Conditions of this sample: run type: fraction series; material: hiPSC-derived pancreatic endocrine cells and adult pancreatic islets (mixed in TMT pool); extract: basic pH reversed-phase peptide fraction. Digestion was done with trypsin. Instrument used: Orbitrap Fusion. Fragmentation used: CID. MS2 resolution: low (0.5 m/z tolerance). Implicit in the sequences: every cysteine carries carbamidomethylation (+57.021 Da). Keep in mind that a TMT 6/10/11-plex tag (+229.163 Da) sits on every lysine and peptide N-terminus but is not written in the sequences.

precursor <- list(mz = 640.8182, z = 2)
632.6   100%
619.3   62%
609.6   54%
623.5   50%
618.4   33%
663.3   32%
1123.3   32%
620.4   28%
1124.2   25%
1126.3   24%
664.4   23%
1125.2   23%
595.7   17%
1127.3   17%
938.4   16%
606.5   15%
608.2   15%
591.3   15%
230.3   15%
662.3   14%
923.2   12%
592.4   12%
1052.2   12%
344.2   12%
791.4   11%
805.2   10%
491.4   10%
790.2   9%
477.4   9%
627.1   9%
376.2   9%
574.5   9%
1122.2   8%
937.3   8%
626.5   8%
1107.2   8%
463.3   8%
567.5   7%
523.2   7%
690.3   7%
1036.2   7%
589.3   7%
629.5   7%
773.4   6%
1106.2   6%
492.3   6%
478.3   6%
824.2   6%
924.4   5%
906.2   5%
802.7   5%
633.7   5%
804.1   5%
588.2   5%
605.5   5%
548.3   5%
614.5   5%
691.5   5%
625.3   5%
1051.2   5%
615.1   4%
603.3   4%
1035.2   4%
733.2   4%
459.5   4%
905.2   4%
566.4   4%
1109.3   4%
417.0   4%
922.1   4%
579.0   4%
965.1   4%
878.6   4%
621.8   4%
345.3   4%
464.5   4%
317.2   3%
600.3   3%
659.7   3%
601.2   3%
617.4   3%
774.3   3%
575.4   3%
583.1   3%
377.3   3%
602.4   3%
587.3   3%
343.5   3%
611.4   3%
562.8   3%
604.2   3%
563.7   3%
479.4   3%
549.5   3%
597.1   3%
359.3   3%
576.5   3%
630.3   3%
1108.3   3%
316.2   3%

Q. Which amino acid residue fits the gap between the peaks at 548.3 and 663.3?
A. Measured gap 115.0 versus residue mass 115.0: a match to aspartate (D).

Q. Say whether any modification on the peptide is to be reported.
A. The answer is no.

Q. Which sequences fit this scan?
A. SCADCVLAR
ID confidence: 0.99

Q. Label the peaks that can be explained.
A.
618.4 y5
663.3 b4
477.4 b2
548.3 b3
317.2 b1
359.3 y3

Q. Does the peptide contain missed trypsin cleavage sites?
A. No.

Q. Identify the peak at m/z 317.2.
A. The peak at m/z 317.2 is the ion b1, which here means the first residue (S), charge 1+.

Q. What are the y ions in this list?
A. y3 and y5.